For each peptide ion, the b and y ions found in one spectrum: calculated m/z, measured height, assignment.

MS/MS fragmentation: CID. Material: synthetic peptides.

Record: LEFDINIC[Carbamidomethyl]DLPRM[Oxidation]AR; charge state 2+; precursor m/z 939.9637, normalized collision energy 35
390.202 6 b3
393.191 12 y3
505.229 52 b4
517.747 11 y8²⁺
549.293 13 y4
574.289 17 y9²⁺
618.313 70 b5
631.311 47 y10²⁺
646.345 61 y5
687.853 680 y11²⁺
732.356 100 b6
745.366 31 y12²⁺
759.429 999 y6
817.389 29 b13²⁺
818.900 351 y13²⁺
845.440 217 b7
874.456 40 y7
883.422 29 y14²⁺
1005.471 29 b8
1034.487 21 y8
1120.498 569 b9
1147.571 9 y9
1233.582 29 b10
1261.614 11 y10
1330.635 1 b11
1374.698 1 y11
1486.736 37 b12
1489.725 4 y12
1633.771 8 b13
1636.793 4 y13
1704.808 39 b14

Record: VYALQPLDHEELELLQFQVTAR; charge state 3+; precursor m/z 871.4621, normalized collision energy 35
246.156 25 y2
263.139 9 b2
334.176 24 b3
347.204 181 y3
361.203 9 y6²⁺
425.233 23 y7²⁺
446.272 235 y4
447.260 58 b4
481.775 50 y8²⁺
519.274 14 b9²⁺
538.317 75 y9²⁺
574.331 371 y5
575.319 103 b5
602.838 34 y10²⁺
648.317 72 b11²⁺
659.380 26 y11²⁺
672.372 26 b6
704.859 87 b12²⁺
721.399 724 y6
769.380 428 b13²⁺
785.456 56 b7
788.422 64 y13²⁺
825.922 880 b14²⁺
849.458 787 y7
882.464 215 b15²⁺
900.483 37 b8
914.465 32 y15²⁺
946.494 572 b16²⁺
962.542 326 y8
1020.028 619 b17²⁺
1037.542 7 b9
1075.626 154 y9
1084.057 556 b18²⁺
1133.591 897 b19²⁺
1140.105 68 y19²⁺
1166.584 82 b10
1175.624 249 y20²⁺
1184.115 999 b20²⁺
1204.668 79 y10
1219.634 163 b21²⁺
1295.627 40 b11
1317.753 42 y11
1408.711 45 b12
1446.795 13 y12
1537.753 98 b13
1650.837 47 b14
1763.921 37 b15
1891.980 5 b16

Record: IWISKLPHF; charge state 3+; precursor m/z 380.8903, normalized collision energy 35
152.076 1 y2²⁺
166.086 65 y1
200.603 5 y3²⁺
257.145 67 y4²⁺
300.171 240 b2
303.145 40 y2
314.694 18 b5²⁺
321.192 19 y5²⁺
364.708 99 y6²⁺
371.237 110 b6²⁺
400.198 140 y3
413.255 15 b3
421.250 999 y7²⁺
488.292 84 b8²⁺
500.287 22 b4
513.282 57 y4
514.290 626 y8²⁺
628.382 32 b5
641.377 10 y5
728.409 62 y6
741.466 2 b6
841.493 1 y7

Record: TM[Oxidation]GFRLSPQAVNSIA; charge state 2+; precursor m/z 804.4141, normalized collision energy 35
249.090 6 b2
290.171 7 y3
306.112 2 b3
404.214 52 y4
405.202 4 b7²⁺
453.180 12 b4
503.282 45 y5
517.758 16 b9²⁺
553.277 89 b10²⁺
574.320 22 y6
578.328 24 y11²⁺
602.811 136 b11²⁺
609.281 102 b5
659.832 439 b12²⁺
702.378 55 y7
703.348 759 b13²⁺
722.365 161 b6
753.890 21 y14²⁺
759.890 999 b14²⁺
809.397 85 b7
886.463 90 y9
906.450 13 b8
999.547 22 y10
1034.509 137 b9
1105.546 213 b10
1155.648 24 y11
1204.614 495 b11
1302.716 7 y12
1318.657 64 b12
1359.738 39 y13
1405.689 15 b13

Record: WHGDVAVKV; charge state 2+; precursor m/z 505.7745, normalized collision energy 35
246.181 339 y2
258.181 8 y5²⁺
298.135 10 b5²⁺
324.146 830 b2
333.653 8 b6²⁺
344.205 11 y7²⁺
345.250 61 y3
381.167 24 b3
383.188 13 b7²⁺
412.735 368 y8²⁺
496.194 826 b4
515.355 108 y5
595.262 42 b5
630.382 26 y6
666.299 131 b6
687.404 999 y7
765.368 953 b7
824.462 80 y8
893.463 58 b8

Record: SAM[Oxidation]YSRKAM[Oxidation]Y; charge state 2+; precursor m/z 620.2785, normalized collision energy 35
182.081 20 y1
306.112 33 b3
329.117 87 y2
400.154 79 y3
420.705 10 b7²⁺
456.224 46 b8²⁺
467.726 82 y7²⁺
528.249 94 y4
529.742 323 b9²⁺
541.244 855 y8²⁺
556.207 999 b5
576.762 134 y9²⁺
684.350 71 y5
712.308 50 b6
771.382 125 y6
840.403 114 b7
911.440 166 b8
934.445 90 y7

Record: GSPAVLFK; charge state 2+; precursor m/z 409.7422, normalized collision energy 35
147.113 20 y1
242.114 5 b3
253.670 1 y4²⁺
289.189 1 y5²⁺
294.181 1 y2
313.151 23 b4
337.715 999 y6²⁺
381.231 15 y7²⁺
407.265 1 y3
412.219 11 b5
506.334 56 y4
525.303 50 b6
577.371 61 y5
672.372 31 b7
674.424 839 y6
761.456 1 y7

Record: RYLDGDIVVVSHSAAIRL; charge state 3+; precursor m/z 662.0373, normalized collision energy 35
201.147 24 y3²⁺
217.132 22 b3²⁺
272.184 26 y5²⁺
288.203 47 y2
303.156 23 b5²⁺
320.172 6 b2
384.230 114 y7²⁺
401.287 81 y3
417.211 93 b7²⁺
427.746 140 y8²⁺
433.256 45 b3
466.745 215 b8²⁺
472.324 145 y4
477.280 187 y9²⁺
516.280 168 b9²⁺
526.814 399 y10²⁺
543.361 344 y5
548.283 368 b4
565.814 135 b10²⁺
605.304 567 b5
630.393 760 y6
632.890 330 y12²⁺
690.404 106 y13²⁺
718.915 229 y14²⁺
720.331 368 b6
721.375 263 b13²⁺
756.894 215 b14²⁺
767.452 406 y7
776.428 114 y15²⁺
792.412 159 b15²⁺
833.415 328 b7
848.954 138 b16²⁺
854.484 794 y8
914.502 125 y17²⁺
927.005 999 b17²⁺
932.484 438 b8
953.553 228 y9
1031.552 206 b9
1052.621 138 y10
1130.620 122 b10
1151.690 17 y11
1217.652 87 b11

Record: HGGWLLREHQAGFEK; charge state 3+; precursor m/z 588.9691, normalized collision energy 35
195.088 59 b2
212.116 4 y3²⁺
252.109 11 b3
276.140 35 b5²⁺
276.145 35 y5²⁺
276.155 35 y2
340.174 4 y6²⁺
408.704 6 y7²⁺
410.732 32 b7²⁺
423.224 28 y3
438.188 34 b4
473.225 32 y8²⁺
475.254 62 b8²⁺
480.245 70 y4
543.783 113 b9²⁺
551.273 138 b5
551.275 138 y9²⁺
551.282 138 y5
607.812 149 b10²⁺
607.817 149 y10²⁺
643.331 90 b11²⁺
664.357 90 b6
664.359 90 y11²⁺
671.842 157 b12²⁺
679.341 35 y6
745.376 184 b13²⁺
757.399 150 y12²⁺
785.910 395 y13²⁺
809.897 490 b14²⁺
814.421 999 y14²⁺
816.400 48 y7
820.458 16 b7
945.442 26 y8
949.500 41 b8
1086.559 18 b9
1101.544 4 y9
1214.618 4 b10
1214.628 4 y10
1285.655 1 b11
1327.712 1 y11